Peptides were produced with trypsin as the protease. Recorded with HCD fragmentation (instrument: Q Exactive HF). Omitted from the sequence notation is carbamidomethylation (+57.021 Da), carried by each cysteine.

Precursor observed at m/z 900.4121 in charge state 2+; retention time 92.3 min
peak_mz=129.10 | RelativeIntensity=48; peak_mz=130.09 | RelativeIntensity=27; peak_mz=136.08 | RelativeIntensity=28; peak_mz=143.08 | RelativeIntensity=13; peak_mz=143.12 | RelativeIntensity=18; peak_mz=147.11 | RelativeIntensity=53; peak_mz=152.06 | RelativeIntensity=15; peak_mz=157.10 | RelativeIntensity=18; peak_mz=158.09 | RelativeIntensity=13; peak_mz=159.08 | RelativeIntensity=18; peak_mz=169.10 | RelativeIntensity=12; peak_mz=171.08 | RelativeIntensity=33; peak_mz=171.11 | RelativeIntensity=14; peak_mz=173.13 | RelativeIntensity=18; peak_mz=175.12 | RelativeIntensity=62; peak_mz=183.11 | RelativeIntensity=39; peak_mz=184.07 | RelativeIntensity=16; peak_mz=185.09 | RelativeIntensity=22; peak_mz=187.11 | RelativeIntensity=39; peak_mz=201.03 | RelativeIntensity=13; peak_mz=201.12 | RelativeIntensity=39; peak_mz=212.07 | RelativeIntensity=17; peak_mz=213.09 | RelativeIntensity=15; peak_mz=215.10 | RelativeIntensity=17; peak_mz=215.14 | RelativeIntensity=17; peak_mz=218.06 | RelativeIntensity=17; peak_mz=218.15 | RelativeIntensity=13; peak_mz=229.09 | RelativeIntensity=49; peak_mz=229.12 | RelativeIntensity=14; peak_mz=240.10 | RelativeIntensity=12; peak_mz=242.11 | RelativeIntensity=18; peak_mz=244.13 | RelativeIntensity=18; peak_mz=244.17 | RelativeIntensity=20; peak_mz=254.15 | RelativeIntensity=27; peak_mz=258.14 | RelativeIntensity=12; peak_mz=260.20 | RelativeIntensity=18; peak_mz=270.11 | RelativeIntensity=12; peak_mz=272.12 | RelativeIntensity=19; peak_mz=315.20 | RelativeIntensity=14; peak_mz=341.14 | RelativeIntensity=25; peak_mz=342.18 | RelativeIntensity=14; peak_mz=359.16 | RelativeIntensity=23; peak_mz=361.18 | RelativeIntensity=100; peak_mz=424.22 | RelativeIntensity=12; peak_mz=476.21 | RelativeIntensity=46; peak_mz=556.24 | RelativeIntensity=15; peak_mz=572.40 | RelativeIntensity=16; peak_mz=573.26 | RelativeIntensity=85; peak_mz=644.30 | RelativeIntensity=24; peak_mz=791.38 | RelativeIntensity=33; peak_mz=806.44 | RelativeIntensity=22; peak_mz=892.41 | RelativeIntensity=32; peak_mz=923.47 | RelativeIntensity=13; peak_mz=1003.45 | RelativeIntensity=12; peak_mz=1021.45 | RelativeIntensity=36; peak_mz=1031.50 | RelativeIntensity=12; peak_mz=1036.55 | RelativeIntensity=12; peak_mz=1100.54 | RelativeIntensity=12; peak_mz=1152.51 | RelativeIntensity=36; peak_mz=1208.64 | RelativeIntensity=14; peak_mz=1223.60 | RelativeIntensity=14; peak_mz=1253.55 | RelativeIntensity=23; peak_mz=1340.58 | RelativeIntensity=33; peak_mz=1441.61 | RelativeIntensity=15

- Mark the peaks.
  - y1+, 175.12
- y3+, 361.18
- y4+, 476.21
- y5+, 573.26
- y6+, 644.30
- y7+, 791.38
- y8+, 892.41
- y9+, 1021.45
- y10+, 1152.51
- y11+, 1253.55
- y12+, 1340.58
- y13+, 1441.61
- b2+, 201.12
- y1-NH3+, 158.09
- y5-NH3+, 556.24
- y9-H2O+, 1003.45
- b2-H2O+, 183.11
- b3-H2O+, 254.15
- a2+, 173.13
- a3+, 244.17
- int(SA), 159.08
- int(AP), 169.10
- int(PN(deam)-CO), 185.09
- int(PN(deam)), 213.09
- int(PN(deam)G), 270.11
- int(APN(deam)G), 341.14

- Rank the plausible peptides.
  1. LSASTSTMETFAPN(deam)GER	98%

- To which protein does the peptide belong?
  Germline survival defective-1 (gls-1, Q8I4M5, Caenorhabditis elegans), residues 790 to 806.

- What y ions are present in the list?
  y1, y3, y4, y5, y6, y7, y8, y9, y10, y11, y12 and y13.

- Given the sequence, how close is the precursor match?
  By calculation the m/z is 900.4094, which means an error of +2.9 ppm.

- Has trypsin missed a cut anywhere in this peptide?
  None.